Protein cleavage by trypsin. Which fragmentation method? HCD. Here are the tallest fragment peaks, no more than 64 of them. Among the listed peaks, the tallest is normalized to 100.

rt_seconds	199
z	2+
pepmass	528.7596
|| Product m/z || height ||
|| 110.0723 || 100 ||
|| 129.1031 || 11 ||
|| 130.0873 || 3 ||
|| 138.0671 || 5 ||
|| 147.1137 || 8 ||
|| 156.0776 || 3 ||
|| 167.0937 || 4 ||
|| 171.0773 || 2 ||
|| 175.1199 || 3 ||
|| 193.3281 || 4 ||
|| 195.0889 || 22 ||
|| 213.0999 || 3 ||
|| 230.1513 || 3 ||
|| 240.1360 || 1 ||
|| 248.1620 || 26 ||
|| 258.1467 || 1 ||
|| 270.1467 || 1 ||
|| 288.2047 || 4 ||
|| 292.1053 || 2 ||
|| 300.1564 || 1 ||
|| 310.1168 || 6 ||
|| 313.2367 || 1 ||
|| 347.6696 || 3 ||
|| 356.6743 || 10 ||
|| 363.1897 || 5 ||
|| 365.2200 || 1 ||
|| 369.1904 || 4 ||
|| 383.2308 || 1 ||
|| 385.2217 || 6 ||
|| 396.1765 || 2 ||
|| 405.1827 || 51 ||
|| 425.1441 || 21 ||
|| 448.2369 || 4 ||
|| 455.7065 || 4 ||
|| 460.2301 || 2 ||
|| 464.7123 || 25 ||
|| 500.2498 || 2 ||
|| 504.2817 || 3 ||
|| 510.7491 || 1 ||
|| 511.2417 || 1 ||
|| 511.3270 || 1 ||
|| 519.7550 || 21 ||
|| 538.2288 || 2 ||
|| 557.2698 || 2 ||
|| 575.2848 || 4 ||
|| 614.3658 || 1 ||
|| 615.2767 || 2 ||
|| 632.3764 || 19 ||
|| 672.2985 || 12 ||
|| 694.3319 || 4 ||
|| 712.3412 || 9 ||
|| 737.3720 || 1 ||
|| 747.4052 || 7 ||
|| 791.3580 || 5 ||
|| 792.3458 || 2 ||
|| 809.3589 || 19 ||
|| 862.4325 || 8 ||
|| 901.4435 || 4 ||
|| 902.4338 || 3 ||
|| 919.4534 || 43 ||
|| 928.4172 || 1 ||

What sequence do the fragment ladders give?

The precursor sits at m/z 528.7596 with charge 2+, so the neutral mass is 1055.505 Da.

Take water plus a proton (19.018) as the start and read the y series from the C-terminus:
y1 147.1137: +128.0959 = K
y2 248.1620: +101.0483 = T
y3 363.1897: +115.0277 = tentatively D
y5 632.3764: +269.1867 = perhaps L/I + R (order unknown)
y6 747.4052: +115.0288 = D
y7 862.4325: +115.0273 = D
y8 919.4534: +57.0209 = G
The last y ion falls 137.06 short of MH+, which corresponds to H

Starting from a proton (1.007), the b series reads from the N-terminus:
b2 195.0889: +194.0816 = perhaps G + H (order unknown)
b3 310.1168: +115.0279 = D
b4 425.1441: +115.0273 = D
b5 538.2288: +113.0847 = L/I
b6 694.3319: +156.1031 = R
b7 809.3589: +115.0270 = tentatively D
Final b -> MH+ less water: 229.14 = perhaps K + T (order unknown)

Together the steps give HGDDLR[gap 115.0270]TK, with each open stretch written as its mass. Leu and Ile weigh the same, so both are written L.

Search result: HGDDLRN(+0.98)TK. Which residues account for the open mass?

N(+0.98) weighs 115.027, for the gap of 115.0270.
The peptide's calculated mass is 1055.500 Da.

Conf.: 99%
Peak assignments:
| m/z | ion |
|---|---|
| 110.0723 | Imm-H |
| 129.1031 | y1-18 |
| 130.0873 | y1-17 |
| 147.1137 | y1 |
| 167.0937 | a2 |
| 195.0889 | b2 |
| 230.1513 | y2-18 |
| 248.1620 | y2 |
| 292.1053 | b3-18 |
| 310.1168 | b3 |
| 347.6696 | b6^2 |
| 363.1897 | y3 |
| 385.2217 | int DLR |
| 396.1765 | b7-18^2 |
| 405.1827 | b7^2 |
| 425.1441 | b4 |
| 455.7065 | b8^2 |
| 460.2301 | y8^2 |
| 500.2498 | int DDLR |
| 519.7550 | prec-18^2 |
| 538.2288 | b5 |
| 614.3658 | y5-18 |
| 632.3764 | y5 |
| 694.3319 | b6 |
| 747.4052 | y6 |
| 809.3589 | b7 |
| 862.4325 | y7 |
| 901.4435 | y8-18 |
| 902.4338 | y8-17 |
| 919.4534 | y8 |